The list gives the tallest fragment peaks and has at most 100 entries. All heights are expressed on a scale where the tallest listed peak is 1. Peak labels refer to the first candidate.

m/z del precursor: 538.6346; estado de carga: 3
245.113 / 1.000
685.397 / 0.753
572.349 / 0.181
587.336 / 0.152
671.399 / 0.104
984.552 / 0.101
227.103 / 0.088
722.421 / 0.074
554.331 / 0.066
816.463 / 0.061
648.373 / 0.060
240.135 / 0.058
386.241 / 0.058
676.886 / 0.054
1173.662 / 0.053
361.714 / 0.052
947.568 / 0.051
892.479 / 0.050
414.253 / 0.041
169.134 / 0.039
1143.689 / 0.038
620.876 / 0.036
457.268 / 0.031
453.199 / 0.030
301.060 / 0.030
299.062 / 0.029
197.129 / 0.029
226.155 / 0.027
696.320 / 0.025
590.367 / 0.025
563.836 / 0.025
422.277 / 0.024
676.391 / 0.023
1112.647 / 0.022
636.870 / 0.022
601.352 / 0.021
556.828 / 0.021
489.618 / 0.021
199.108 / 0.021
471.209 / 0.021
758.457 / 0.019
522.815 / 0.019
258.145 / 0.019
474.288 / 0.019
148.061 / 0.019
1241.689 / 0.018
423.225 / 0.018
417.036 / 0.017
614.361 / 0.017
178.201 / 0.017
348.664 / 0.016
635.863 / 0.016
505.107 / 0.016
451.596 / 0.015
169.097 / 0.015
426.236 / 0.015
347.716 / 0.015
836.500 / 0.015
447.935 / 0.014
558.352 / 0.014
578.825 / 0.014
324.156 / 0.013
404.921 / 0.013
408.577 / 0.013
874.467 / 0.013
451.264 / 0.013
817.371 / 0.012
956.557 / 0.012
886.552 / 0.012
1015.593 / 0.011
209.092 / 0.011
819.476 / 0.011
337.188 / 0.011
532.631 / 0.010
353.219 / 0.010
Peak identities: y1 +E at 148.061 | y2 +P at 245.113 | y4 +PE at 471.209 | y8 at 892.479 | b2 +KE at 258.145 | b3 +K at 386.241 | b5 +PA at 554.331 | b7 +PA at 722.421 | b7(2+) at 361.714 | b8 +P at 819.476 | b9 +K at 947.568 | b9(2+) at 474.288 | b10(2+) +P at 522.815 | b11 +V at 1143.689 | b11(2+) at 572.349 | b12(2+) +P at 620.876 | b13(2+) +E at 685.397 | y2-H2O at 227.103 | y4-H2O at 453.199 | y8-H2O at 874.467 | b2-H2O at 240.135 | b11-NH3(2+) at 563.836 | b13-H2O(2+) at 676.391 | b13-NH3(2+) at 676.886 | parent-H2O(3+) at 532.631 | PA internal at 169.097 | PV-CO internal at 169.134 | PV internal at 197.129 | KP internal at 226.155 | PEP internal at 324.156 | PAPA internal at 337.188 | PKPV internal at 422.277 | PVPE internal at 423.225 | EKPA internal at 426.236 | PAPKPV internal at 590.367 | PKPVPE internal at 648.373
First choice: KEKPAPAPKPVPEPE - 99%
Mods: none | Monoisotopic mass: 1612.8825 Da | Error: -0.3 ppm | Share of listed intensity explained: 74% | Backbone bonds with an ion: 11 of 14 | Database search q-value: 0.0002 | Precursor neutral mass: 1612.882 Da | Stretches of unproven order: K1-E2, P4-A5, P6-A7

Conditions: Species of origin: Physcomitrium patens. Sample details: material: gametophore; extract: endogenous peptides. Note that the peptides were measured with no protease digestion. The instrument in this experiment was Q Exactive HF; ions were fragmented by HCD.